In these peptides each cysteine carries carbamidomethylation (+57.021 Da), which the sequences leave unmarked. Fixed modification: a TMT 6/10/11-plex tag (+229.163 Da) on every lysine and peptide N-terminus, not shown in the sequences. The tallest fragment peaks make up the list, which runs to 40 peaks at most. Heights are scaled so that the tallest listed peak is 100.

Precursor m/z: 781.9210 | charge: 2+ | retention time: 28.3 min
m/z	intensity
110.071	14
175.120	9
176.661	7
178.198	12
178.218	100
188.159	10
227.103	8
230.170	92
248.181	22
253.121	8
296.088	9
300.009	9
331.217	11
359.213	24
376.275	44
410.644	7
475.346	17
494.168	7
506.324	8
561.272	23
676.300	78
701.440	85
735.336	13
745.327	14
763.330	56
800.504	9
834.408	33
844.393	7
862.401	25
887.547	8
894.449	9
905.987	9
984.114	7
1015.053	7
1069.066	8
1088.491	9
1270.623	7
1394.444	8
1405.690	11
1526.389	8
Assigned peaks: 376.275 y1, 475.346 y2, 701.440 y4, 800.504 y5, 887.547 y6, 359.213 b1, 561.272 b3, 676.300 b4, 763.330 b5, 862.401 b6, 1088.491 b8, 745.327 b5-H2O, 844.393 b6-H2O, 331.217 a1, 735.336 a5, 834.408 a6, 227.103 int(PE), 230.170 cleaved tag
Likeliest peptide: ESN(+0.98)DSVPEVK
Est. probability: 0.98
Mods: deamidation on N3; Formula: C61[13C]8H113N13[15N]2O25; Calculated mass: 1561.8241 Da; Error: +2.1 ppm; Share of listed intensity explained: 65%; Backbone bonds with an ion: 7 of 9; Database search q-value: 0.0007; Protein: Hydroxysteroid dehydrogenase-like protein 2 (Hsdl2, Q2TPA8); Organism: Mus musculus; Order not shown by the fragments: S2-N3, P7-E8

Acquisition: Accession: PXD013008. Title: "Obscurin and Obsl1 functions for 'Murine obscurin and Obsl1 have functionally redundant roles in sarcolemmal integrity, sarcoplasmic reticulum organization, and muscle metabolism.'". Sample organism: Mus musculus. Recorded for this sample: run type: fraction series; material: soleus muscle. Proteolysis was carried out with trypsin. Mass spectrometer LTQ Orbitrap Elite, fragmentation HCD.